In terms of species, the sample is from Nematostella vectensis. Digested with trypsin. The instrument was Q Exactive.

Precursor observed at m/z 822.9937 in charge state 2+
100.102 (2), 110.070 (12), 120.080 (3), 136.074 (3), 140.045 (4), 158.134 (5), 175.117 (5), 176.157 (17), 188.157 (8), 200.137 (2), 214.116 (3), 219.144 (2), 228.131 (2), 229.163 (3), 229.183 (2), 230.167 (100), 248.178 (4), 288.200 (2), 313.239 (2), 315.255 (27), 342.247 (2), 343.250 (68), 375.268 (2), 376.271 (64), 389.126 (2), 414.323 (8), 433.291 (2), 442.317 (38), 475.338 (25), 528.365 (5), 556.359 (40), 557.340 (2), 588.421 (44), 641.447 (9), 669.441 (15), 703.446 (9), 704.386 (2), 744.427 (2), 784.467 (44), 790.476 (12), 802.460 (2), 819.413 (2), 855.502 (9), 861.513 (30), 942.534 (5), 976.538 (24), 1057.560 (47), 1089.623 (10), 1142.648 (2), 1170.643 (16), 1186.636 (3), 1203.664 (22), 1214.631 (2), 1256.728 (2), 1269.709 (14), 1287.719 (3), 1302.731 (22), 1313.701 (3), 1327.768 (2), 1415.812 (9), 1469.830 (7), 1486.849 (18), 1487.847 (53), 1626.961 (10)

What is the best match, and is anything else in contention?
[+229.1629]-LVNIDASDIVK[+229.1629] (99%)

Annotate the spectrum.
{"200.137": "int NI-28", "214.116": "int VN", "228.131": "int NI", "230.167": "whole tag", "315.255": "a1", "343.250": "b1", "376.271": "y1", "389.126": "int DASD", "414.323": "a2", "442.317": "b2", "475.338": "y2", "528.365": "a3", "556.359": "b3", "588.421": "y3", "641.447": "a4", "669.441": "b4", "703.446": "y4", "784.467": "b5", "790.476": "y5", "855.502": "b6", "861.513": "y6", "942.534": "b7", "976.538": "y7", "1057.560": "b8", "1089.623": "y8", "1142.648": "a9", "1170.643": "b9", "1186.636": "y9-17", "1203.664": "y9", "1269.709": "b10", "1302.731": "y10"}

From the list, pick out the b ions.
b1, b2, b3, b4, b5, b6, b7, b8, b9 and b10.

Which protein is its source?
Calponin-homology (CH) domain-containing protein (NEMVEDRAFT_v1g239614, A7RNL3), residues 442 to 452.

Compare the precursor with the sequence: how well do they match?
m/z (calc) = 823.0005; error = -8.2 ppm.